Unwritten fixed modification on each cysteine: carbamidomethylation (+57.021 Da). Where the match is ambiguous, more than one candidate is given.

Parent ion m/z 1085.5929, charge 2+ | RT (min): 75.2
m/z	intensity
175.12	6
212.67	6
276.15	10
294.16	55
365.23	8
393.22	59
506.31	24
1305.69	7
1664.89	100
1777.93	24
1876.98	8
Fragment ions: y1 +R at 175.12, y13 at 1305.69, y16 +PVY at 1664.89, b3 +GVH at 294.16, b4 +V at 393.22, b5 +L at 506.31, b3-H2O at 276.15, a4 at 365.23
Interpretation: GVHVLPVYGGQGYGVQLSALR - very likely
Elemental formula: C99H156N28O27
Monoisotopic mass: 2169.1695 Da
Bonds covered: 5 of 20
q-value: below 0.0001
Order not shown by the fragments: G1-H3, P6-Y8, G9-L20

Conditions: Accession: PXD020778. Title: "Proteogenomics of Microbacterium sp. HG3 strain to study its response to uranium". The analysed material came from Microbacterium sp. Sample conditions: strain: HG3. Peptides were generated by digestion with trypsin. The mass spectrometer used for acquisition was Q Exactive HF.